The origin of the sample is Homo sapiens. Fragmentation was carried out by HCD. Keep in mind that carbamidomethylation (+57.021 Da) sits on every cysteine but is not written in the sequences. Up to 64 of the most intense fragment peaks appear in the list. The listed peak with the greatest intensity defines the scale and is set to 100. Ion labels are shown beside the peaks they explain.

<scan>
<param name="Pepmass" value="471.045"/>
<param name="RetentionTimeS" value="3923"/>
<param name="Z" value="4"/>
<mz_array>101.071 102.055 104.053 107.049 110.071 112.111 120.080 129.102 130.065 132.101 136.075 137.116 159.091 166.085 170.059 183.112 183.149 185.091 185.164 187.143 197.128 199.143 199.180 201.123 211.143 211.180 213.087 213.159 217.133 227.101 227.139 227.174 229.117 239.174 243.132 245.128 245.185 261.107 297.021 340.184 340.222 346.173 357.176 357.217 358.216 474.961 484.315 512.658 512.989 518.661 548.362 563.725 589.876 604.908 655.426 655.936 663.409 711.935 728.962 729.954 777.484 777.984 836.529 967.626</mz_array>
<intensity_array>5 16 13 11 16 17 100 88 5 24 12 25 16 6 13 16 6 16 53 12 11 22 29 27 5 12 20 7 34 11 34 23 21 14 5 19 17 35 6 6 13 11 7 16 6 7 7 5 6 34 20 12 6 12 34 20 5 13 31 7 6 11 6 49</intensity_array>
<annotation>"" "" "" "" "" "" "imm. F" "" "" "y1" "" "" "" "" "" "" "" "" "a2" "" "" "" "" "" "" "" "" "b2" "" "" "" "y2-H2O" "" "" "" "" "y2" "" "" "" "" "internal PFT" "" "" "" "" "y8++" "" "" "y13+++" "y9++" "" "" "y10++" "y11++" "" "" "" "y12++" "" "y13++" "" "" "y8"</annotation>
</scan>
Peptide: VLDPFTIKPLDRKLIL (secure, 99%)
Modified residues: none | Formula: C90H153N21O22 | Cleavages seen: 9 of 15 | From protein: Transketolase (TKT, P29401) | Protein positions: 531-546 | Neutral mass: 1880.151 Da